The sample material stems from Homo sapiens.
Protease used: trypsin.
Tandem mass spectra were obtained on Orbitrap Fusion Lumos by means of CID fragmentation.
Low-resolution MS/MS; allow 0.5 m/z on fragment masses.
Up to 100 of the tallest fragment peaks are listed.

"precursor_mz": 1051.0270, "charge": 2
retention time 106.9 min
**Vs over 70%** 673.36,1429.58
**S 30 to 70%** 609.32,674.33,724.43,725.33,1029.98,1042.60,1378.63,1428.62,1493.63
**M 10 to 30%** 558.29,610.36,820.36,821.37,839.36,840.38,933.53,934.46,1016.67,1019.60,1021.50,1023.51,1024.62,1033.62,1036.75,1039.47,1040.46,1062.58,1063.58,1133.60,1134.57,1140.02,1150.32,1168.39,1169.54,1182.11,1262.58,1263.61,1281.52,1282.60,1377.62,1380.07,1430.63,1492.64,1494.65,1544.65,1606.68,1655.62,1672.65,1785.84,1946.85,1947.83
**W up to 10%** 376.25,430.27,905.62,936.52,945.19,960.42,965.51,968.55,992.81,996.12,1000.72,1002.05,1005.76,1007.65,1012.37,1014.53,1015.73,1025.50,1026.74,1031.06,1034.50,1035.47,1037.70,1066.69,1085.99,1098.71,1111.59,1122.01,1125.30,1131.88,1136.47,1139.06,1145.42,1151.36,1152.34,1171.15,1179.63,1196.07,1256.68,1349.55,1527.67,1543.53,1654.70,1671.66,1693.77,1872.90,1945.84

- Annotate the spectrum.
  y5 609.32 | y6 +D 724.43 | y7 +D 839.36 | y8 +E 968.55 | y9 +A 1039.47 | y10 +E 1168.39 | y11 +I 1281.52 | y12 +F 1428.62 | y13 +D 1543.53 | y14 +Q 1671.66 | b2 +[TMT6plex]-SI 430.27 | b3 +Q 558.29 | b4 +D 673.36 | b5 +F 820.36 | b6 +I 933.53 | b7 +E 1062.58 | b8 +A 1133.60 | b9 +E 1262.58 | b10 +D 1377.62 | b11 +D 1492.64 | y9-H2O 1021.50 | y11-H2O 1263.61 | y14-NH3 1654.70 | a6 905.62 | a10 1349.55 | b4 13C 674.33 | y9 13C 1040.46 | y14-NH3 13C 1655.62

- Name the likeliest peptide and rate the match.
  1) [TMT6plex]-SIQDFIEAEDDLSSFR: 99%

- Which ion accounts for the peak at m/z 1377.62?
  The ion b10 accounts for m/z 1377.62: the first 10 residues (SIQDFIEAED), charge 1+.

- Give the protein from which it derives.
  Periostin (POSTN, Q15063), residues 236 to 251.

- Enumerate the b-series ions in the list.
  b2, b3, b4, b5, b6, b7, b8, b9, b10 and b11.

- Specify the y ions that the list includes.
  y5, y6, y7, y8, y9, y10, y11, y12, y13 and y14.